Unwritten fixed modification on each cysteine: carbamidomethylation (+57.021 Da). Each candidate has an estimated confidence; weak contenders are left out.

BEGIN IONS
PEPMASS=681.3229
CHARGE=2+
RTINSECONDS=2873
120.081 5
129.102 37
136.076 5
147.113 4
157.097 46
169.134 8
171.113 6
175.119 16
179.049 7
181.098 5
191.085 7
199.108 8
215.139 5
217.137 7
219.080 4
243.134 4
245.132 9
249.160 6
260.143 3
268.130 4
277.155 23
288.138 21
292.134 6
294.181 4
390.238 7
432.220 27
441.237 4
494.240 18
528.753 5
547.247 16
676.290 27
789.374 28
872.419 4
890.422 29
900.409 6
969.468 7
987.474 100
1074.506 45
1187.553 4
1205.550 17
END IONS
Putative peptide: (carb)-LMSPTLEDQER
Reliability: confident
Could also be: none in contention
PTMs: carbamylation on the N-terminus | Monoisotopic mass: 1360.6293 Da | Error: +1.4 ppm | Share of listed intensity explained: 82% | From protein: Splicing factor 3B subunit 1 (SF3B1, O75533) | Organism: Homo sapiens | Neutral mass: 1360.631 Da | Order taken from the database: Q9-E10
Peak labels:
129.10 a1
157.10 b1
171.11 internal PT-CO
175.12 y1
181.10 internal PT-H2O
191.09 internal MS-CO
199.11 internal PT
215.14 internal TL
219.08 internal MS
243.13 internal LE
260.14 a2
288.14 b2
432.22 y3
441.24 internal PTLE
494.24 y8²⁺
528.75 y9-H2O²⁺
547.25 y4
676.29 y5
789.37 y6
872.42 y7-H2O
890.42 y7
969.47 y8-H2O
987.47 y8
1074.51 y9
1205.55 y10

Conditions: The sample was prepared from Homo sapiens. Fragmentation mode: HCD.